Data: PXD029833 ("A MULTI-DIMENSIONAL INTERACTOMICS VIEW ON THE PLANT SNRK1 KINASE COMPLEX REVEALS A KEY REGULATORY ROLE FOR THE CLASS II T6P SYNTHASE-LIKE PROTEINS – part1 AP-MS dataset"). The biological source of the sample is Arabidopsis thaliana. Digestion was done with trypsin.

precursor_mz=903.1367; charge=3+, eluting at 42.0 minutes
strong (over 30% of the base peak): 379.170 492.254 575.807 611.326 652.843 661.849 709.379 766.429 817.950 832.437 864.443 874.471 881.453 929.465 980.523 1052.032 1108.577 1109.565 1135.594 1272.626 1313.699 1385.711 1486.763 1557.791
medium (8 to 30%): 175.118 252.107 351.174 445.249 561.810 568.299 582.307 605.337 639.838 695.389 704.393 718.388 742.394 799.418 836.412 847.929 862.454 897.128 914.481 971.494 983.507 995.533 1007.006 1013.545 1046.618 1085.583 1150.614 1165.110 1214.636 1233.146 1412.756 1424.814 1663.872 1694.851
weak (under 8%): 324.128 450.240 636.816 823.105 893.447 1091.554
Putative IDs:
#1 (ac)-AQHLLHGTLHATIYEVDALHGGGVR | 99%
Monoisotopic mass: 2706.3990 Da; Cleavages seen: 18 of 24; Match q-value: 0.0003; Residues whose order the peaks leave open: A1-H3, T8-L9, G21-V24
Fragment assignments: 175.118 = y1, 252.107 = internal-HGG, 351.174 = a3, 379.170 = b3, 445.249 = y5, 492.254 = b4, 575.807 = b10++, 582.307 = y6, 605.337 = b5, 611.326 = b11++, 636.816 = y12++, 652.843 = b12-H2O++, 661.849 = b12++, 695.389 = y7, 709.379 = b13-H2O++, 718.388 = b13++, 742.394 = b6, 766.429 = y8, 799.418 = b7, 847.929 = y16++, 864.443 = b15++, 881.453 = y9, 897.128 = prec-H2O+++, 971.494 = b17++, 980.523 = y10, 983.507 = y19++, 995.533 = b9-H2O, 1007.006 = b18++, 1013.545 = b9, 1052.032 = y20++, 1091.554 = y11-H2O, 1108.577 = y21++, 1109.565 = y11, 1150.614 = b10, 1165.110 = y22++, 1272.626 = y12, 1385.711 = y13, 1486.763 = y14, 1557.791 = y15, 1694.851 = y16